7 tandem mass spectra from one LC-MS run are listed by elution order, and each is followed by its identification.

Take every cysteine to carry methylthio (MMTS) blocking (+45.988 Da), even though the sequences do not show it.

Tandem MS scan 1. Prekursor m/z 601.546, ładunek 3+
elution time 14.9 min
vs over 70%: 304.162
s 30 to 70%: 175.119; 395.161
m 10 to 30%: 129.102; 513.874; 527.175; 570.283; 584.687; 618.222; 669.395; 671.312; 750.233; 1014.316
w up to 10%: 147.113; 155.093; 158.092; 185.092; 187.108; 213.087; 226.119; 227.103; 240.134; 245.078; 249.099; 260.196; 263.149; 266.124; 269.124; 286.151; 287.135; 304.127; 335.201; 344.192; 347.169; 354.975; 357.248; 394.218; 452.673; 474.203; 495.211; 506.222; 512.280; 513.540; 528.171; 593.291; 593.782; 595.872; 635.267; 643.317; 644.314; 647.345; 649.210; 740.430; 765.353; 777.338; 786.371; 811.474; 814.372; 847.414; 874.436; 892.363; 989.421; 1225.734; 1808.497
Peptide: CDRRPDCDDESDER
Probability correct: 0.90
Precursor neutral mass: 1801.616 Da
Fragment matches:
y1	175.119
y2	304.162
y4	506.222
y5	635.267
y8	1014.316
y12³⁺	513.540
b6²⁺	395.161
b8²⁺	527.175
b9²⁺	584.687
b10²⁺	649.210
b12²⁺	750.233
y1-NH3	158.092
y2-H2O	286.151
y2-NH3	287.135
prec-NH3³⁺	595.872
internal PD-CO	185.092
internal PD	213.087
internal DE	245.078
y12³⁺ M+1	513.874

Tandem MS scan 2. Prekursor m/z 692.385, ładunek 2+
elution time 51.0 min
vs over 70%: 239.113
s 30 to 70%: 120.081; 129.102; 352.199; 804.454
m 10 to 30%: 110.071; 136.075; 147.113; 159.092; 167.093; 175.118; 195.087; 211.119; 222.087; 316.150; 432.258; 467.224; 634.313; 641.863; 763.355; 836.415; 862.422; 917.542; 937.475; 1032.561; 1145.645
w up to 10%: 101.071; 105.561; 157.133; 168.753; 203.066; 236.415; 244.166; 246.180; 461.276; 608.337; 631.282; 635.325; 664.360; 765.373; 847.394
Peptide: THLDLPVFNTVK
Probability correct: 0.99
Precursor neutral mass: 1382.755 Da
Fragment matches:
y1	147.113
y2	246.180
y4	461.276
y5	608.337
y7	804.454
y8	917.542
y9	1032.561
y10	1145.645
y11²⁺	641.863
b2	239.113
b3	352.199
b4	467.224
y1-H2O	129.102
a2	211.119
Imm-H	110.071
Imm-F	120.081
Another precursor seems to contribute: DGDKVQGFYTVVESDGSLR [z=3] - y1 175.118, y4 432.258, y6 634.313, y7 763.355, b8 847.394, y8 862.422

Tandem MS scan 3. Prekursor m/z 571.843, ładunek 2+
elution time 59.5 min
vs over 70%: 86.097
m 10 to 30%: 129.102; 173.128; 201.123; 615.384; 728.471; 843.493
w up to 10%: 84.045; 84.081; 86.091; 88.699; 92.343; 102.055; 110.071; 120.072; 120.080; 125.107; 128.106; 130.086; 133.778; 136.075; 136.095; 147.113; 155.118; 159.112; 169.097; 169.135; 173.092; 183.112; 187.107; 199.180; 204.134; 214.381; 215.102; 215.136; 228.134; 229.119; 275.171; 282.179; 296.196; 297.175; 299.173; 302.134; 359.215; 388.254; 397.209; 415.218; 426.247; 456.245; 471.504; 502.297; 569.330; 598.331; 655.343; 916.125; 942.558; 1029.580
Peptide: LSVDLLNLAGK
Probability correct: 0.99
Precursor neutral mass: 1141.671 Da
Fragment matches:
y1	147.113
y2	204.134
y3	275.171
y4	388.254
y5	502.297
y6	615.384
y7	728.471
y8	843.493
y9	942.558
b2	201.123
b4	415.218
y1-H2O	129.102
y1-NH3	130.086
y2-NH3	187.107
b2-H2O	183.112
b3-H2O	282.179
b4-H2O	397.209
a2	173.128
internal VD	215.102
internal LN	228.134
internal DL	229.119
internal NLA	299.173
internal SVD	302.134
internal DLLN	456.245
Imm-K-NH3	84.081
Imm-L/I	86.097

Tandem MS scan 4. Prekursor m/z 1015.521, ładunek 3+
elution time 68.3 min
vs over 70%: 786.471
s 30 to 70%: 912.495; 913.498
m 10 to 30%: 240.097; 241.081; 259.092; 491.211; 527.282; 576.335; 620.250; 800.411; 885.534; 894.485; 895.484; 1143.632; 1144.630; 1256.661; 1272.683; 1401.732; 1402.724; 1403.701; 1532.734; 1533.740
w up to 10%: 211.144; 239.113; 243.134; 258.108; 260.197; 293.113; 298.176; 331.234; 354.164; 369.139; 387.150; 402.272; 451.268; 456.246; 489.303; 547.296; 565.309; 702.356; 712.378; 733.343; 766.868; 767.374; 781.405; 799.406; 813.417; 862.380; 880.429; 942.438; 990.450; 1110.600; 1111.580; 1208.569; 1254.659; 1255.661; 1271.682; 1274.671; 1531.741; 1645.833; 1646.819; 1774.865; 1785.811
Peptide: VLTHNFSLPTYEELEQEEVPLSSAALK
Probability correct: 0.99
Precursor neutral mass: 3043.541 Da
Fragment matches:
y2	260.197
y3	331.234
y4	402.272
y5	489.303
y6	576.335
y8	786.471
y9	885.534
y11	1143.632
y12	1271.682
b4	451.268
b5	565.309
b6	712.378
b7	799.406
b8	912.495
b10	1110.600
b13	1531.741
y12-NH3	1254.659
y15-NH3²⁺	813.417
b5-H2O	547.296
b7-H2O	781.405
b8-H2O	894.485
internal LP	211.144
internal TH	239.113
internal EQ-H2O	240.097
internal EE-H2O	241.081
internal EL	243.134
internal EQ	258.108
internal EE	259.092
internal YE	293.113
internal SLP	298.176
internal EQE-H2O	369.139
internal EQE	387.150
internal PLSSA	456.246
internal PTYE	491.211
internal PLSSAA	527.282
internal PTYEEL	733.343
b8 M+1	913.498
y11 M+1	1144.630
y12-NH3 M+1	1255.661
y12-NH3 M+2	1256.661
y12 M+1	1272.683
b13 M+1	1532.734
b13 M+2	1533.740

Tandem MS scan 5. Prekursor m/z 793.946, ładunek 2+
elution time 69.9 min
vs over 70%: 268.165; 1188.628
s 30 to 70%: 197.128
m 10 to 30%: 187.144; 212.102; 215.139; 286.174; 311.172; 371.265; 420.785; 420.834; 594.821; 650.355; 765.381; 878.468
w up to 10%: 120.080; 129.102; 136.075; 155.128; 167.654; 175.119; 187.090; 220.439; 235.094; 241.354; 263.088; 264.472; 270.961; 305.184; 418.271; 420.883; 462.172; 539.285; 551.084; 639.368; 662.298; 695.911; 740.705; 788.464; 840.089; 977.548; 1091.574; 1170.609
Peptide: LTALPNVLDMTLTGK
Probability correct: 0.99
Precursor neutral mass: 1585.877 Da
Fragment matches:
y3	305.184
y4	418.271
y6	650.355
y7	765.381
y8	878.468
y9	977.548
y10	1091.574
y11	1188.628
y11²⁺	594.821
b2	215.139
b3	286.174
y1-H2O	129.102
y11-H2O	1170.609
b2-H2O	197.128
b3-H2O	268.165
a2	187.144
internal PN	212.102
internal PNV	311.172
internal PNVLD	539.285

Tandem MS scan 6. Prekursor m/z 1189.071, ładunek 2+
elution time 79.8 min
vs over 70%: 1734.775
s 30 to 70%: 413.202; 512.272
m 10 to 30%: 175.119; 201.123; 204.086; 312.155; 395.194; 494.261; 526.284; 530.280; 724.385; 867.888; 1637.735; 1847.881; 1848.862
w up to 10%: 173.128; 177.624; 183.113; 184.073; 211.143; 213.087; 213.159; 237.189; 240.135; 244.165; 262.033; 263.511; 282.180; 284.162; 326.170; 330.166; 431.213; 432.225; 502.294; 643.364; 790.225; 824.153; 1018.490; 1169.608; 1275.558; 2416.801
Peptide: ETVTVIPGASFFSSDDSFAMIR
Probability correct: 0.90
Precursor neutral mass: 2376.127 Da
Fragment matches:
y1	175.119
y6	724.385
y11	1275.558
y15	1637.735
y16	1734.775
y16²⁺	867.888
y17	1847.881
b3	330.166
b4	431.213
b5	530.280
b6	643.364
b2-H2O	213.087
b3-H2O	312.155
b4-H2O	413.202
b5-H2O	512.272
internal TV-CO	173.128
internal TV-H2O	183.113
internal TV	201.123
internal IP	211.143
internal VI	213.159

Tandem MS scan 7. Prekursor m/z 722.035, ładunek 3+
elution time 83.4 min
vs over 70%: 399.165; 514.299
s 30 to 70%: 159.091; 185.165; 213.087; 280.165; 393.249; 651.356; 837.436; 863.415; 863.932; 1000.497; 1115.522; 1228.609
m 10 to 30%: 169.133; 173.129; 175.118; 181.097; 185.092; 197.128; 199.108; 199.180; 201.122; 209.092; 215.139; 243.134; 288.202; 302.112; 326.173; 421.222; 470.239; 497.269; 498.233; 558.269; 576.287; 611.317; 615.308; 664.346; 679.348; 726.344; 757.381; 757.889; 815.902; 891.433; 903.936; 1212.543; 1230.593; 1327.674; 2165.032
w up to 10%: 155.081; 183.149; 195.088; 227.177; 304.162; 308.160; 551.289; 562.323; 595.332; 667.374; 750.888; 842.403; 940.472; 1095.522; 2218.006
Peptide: EPVIPDWVLDYWHPLER
Probability correct: 0.99
Precursor neutral mass: 2163.083 Da
Fragment matches:
y1	175.118
y2	304.162
y4	514.299
y5	651.356
y6	837.436
y7	1000.497
y8	1115.522
y8²⁺	558.269
y9	1228.609
y10²⁺	664.346
y11²⁺	757.381
y13²⁺	863.415
b3	326.173
b11	1327.674
y4-NH3	497.269
b2-H2O	209.092
b3-H2O	308.160
a2	199.108
internal PV-CO	169.133
internal PD-CO	185.092
internal PV	197.128
internal PD	213.087
internal LE-CO	215.139
internal LE	243.134
internal DW	302.112
internal PDW	399.165
internal PDWV	498.233
internal PDWVL	611.317
internal PDWVLD	726.344
Imm-W	159.091
y11²⁺ M+1	757.889

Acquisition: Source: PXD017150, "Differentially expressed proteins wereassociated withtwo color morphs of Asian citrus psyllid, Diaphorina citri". Sample source (organism): Diaphorina citri. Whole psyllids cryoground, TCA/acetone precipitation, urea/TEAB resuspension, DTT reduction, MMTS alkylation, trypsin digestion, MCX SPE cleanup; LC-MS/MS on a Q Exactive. Digest: trypsin. Mass spectrometer used: Q Exactive.